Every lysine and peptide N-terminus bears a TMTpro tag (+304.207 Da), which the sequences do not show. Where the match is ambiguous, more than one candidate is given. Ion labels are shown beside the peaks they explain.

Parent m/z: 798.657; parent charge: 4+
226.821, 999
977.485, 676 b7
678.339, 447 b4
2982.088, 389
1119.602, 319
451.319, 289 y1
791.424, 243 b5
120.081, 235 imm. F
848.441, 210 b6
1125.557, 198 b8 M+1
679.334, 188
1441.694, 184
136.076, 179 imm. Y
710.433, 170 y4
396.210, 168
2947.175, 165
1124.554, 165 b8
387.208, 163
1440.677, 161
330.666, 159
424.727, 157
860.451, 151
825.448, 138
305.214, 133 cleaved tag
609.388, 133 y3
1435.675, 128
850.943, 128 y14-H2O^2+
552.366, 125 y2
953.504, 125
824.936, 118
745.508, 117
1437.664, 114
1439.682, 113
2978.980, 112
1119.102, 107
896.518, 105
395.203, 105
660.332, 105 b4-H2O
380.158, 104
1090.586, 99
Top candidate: GDNSIGEFYSVALTSGHQQADTGTK
Chance of being right: 90%
Formula: C125[13C]14H217N33[15N]4O48; Monoisotopic mass: 3190.6028 Da; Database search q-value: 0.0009; Measured neutral mass: 3190.599 Da

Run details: Proteins were cut into peptides with trypsin. For these measurements the instrument was Orbitrap Fusion Lumos.